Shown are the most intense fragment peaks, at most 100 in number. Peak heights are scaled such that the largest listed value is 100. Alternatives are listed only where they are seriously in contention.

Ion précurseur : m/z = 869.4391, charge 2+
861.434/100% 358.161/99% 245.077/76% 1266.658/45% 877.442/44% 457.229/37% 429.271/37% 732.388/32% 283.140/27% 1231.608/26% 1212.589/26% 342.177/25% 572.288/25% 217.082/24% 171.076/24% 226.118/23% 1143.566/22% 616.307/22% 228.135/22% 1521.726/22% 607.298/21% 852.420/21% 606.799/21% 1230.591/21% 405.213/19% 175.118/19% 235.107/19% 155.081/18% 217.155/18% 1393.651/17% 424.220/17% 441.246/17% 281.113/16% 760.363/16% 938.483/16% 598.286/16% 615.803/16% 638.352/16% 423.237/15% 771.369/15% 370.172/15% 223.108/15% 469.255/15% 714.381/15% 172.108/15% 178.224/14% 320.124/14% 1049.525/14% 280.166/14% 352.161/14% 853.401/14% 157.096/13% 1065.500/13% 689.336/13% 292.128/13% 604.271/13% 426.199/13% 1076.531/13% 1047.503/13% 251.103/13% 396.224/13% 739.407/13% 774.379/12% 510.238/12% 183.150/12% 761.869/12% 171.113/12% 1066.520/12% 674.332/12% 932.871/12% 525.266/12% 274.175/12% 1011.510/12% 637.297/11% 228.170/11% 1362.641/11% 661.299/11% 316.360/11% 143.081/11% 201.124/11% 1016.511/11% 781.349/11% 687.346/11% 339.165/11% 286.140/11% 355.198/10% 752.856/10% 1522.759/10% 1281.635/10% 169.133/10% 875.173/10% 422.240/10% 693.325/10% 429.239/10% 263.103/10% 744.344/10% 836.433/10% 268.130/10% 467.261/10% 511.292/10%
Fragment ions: 217.082 = a2 | 217.155 = y2 | 228.135 = int(AGV) | 245.077 = b2 | 274.175 = y3 | 283.140 = int(PGQ) | 292.128 = int(YAG) | 358.161 = b3 | 370.172 = int(PGQS) | 405.213 = int(KFE) | 457.229 = b4 | 572.288 = b10^2 | 604.271 = int(PGQSYA) | 606.799 = b11-H2O^2 | 607.298 = b11-H2O^2 iso1 | 615.803 = b11^2 | 616.307 = b11^2 iso1 | 714.381 = b6-H2O | 732.388 = b6 | 752.856 = b14-NH3^2 | 861.434 = b7 | 877.442 = y9 | 1143.566 = b10 | 1212.589 = b11-H2O | 1230.591 = b11 | 1281.635 = y12 | 1393.651 = b12 | 1521.726 = b14
Peptide: DELVKFEPGQSYAGVV (confidence 0.99)
Mods: none
Monoisotopic mass: 1736.8621 Da
Share of listed intensity explained: 44%
From protein: Collagen alpha-1(VI) chain (COL6A1, P12109)
Organism: Homo sapiens
Measured neutral mass: 1736.864 Da
Order not fixed by the main ion series: D1-E2, K5-F6, P8-Q10

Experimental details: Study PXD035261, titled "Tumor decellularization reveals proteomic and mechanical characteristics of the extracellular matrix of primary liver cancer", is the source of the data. Sampled organism(s): Homo sapiens. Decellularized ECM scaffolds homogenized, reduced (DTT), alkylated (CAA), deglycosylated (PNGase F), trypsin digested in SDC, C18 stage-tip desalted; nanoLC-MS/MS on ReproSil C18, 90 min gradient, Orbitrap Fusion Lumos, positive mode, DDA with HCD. Enzymatic digestion was performed using trypsin. Spectra were acquired by HCD fragmentation; the instrument was Orbitrap Fusion Lumos.